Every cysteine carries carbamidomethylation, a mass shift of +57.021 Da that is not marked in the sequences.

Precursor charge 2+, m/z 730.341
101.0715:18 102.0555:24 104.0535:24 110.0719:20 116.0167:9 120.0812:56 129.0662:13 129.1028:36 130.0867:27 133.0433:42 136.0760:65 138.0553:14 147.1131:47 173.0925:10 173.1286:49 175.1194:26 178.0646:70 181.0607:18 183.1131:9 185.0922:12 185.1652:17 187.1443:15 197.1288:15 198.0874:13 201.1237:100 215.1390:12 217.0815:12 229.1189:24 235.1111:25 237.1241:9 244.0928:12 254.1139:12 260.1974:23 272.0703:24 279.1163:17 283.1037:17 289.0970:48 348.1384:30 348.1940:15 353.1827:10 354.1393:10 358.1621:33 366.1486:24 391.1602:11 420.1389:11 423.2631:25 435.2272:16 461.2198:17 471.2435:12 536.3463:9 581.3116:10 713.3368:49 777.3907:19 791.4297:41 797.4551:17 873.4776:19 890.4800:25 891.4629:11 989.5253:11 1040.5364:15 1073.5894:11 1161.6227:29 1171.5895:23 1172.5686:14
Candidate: CQMNEFNIYLK
Confidence in the match: 0.99
Chemical formula: C64H98N16O19S2; Intensity explained: 36%; Cleavages seen: 7 of 10; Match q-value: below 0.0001; Precursor neutral mass: 1458.667 Da; Stretches of unproven order: C1-Q2, N4-E5, F6-N7
Assignments:
101.0715 18 immonium Q
102.0555 24 immonium E
104.0535 24 immonium M
110.0719 20 ?
116.0167 9 ?
120.0812 56 immonium F
129.0662 13 ?
129.1028 36 y1-H2O
130.0867 27 y1-NH3
133.0433 42 a1
136.0760 65 immonium Y
138.0553 14 ?
147.1131 47 y1
173.0925 10 ?
173.1286 49 ?
175.1194 26 ?
178.0646 70 ?
181.0607 18 ?
183.1131 9 ?
185.0922 12 ?
185.1652 17 ?
187.1443 15 ?
197.1288 15 ?
198.0874 13 ?
201.1237 100 ?
215.1390 12 ?
217.0815 12 ?
229.1189 24 ?
235.1111 25 ?
237.1241 9 ?
244.0928 12 ?
254.1139 12 ?
260.1974 23 y2
272.0703 24 b2-NH3
279.1163 17 ?
283.1037 17 ?
289.0970 48 b2
348.1384 30 ?
348.1940 15 ?
353.1827 10 ?
354.1393 10 ?
358.1621 33 ?
366.1486 24 ?
391.1602 11 int(NEF)
420.1389 11 b3
423.2631 25 y3
435.2272 16 ?
461.2198 17 ?
471.2435 12 ?
536.3463 9 y4
581.3116 10 ?
713.3368 49 ?
777.3907 19 ?
791.4297 41 ?
797.4551 17 y6
873.4776 19 ?
890.4800 25 ?
891.4629 11 ?
989.5253 11 ?
1040.5364 15 y8
1073.5894 11 ?
1161.6227 29 ?
1171.5895 23 y9
1172.5686 14 ?

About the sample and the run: The digest was prepared with trypsin. Frag. method: HCD.